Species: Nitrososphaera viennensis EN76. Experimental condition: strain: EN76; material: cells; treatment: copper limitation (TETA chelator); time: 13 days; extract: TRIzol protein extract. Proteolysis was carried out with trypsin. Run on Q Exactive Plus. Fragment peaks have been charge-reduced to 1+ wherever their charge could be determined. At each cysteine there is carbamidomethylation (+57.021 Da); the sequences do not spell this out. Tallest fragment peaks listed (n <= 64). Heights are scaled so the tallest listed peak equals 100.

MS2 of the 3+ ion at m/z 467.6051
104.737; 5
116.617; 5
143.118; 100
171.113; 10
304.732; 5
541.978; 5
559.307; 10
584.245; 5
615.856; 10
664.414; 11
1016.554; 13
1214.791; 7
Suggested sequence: GILTTNHTFLKR
How sure: 90%
Also possible: -
Molecular formula: C63H105N19O17
Calculated monoisotopic mass: 1399.7936 Da
Precursor mass error: -0.1 ppm
Explained intensity: 83%
Bond coverage: 4 of 11
Order not fixed by the main ion series: G1-I2, T5-H7, T8-R12
Matched peaks: 664.414 is y5, 1016.554 is y8, 559.307 is y9^2, 615.856 is y10^2, 171.113 is b2, 143.118 is a2